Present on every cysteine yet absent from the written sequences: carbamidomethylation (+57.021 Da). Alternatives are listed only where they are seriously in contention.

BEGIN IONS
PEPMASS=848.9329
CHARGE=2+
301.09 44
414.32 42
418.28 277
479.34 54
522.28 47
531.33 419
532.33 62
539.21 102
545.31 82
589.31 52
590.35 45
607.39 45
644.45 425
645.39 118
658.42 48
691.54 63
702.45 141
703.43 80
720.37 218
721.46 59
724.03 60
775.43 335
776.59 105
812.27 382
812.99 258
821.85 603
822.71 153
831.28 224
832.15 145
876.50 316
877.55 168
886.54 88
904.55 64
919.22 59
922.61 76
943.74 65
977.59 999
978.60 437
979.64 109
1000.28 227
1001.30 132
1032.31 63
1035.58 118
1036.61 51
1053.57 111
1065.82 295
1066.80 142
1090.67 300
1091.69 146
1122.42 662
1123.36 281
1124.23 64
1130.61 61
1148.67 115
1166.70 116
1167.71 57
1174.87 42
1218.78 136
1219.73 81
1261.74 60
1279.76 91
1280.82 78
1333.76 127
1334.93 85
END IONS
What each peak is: -
First choice: no peptide assigned
Measured neutral mass: 1695.851 Da

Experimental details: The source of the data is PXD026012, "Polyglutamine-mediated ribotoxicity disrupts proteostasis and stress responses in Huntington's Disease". Species in the dataset: Homo sapiens and Mus musculus. The study asks how polyglutamine-expanded huntingtin disrupts translation, leading to ribosome pausing, collisions and eIF5A depletion in Huntington's disease models. Proteomics was done on isolated polysomes, including RNase-digested polysomes, and on detergent-resistant aggregate fractions from HD mouse brain and cultured cells. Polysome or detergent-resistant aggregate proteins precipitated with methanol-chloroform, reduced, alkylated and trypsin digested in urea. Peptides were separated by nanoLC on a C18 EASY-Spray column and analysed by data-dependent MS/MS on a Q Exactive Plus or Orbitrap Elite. Proteins were cut into peptides with trypsin. Fragments were measured at unit resolution, so match them within 0.5 m/z.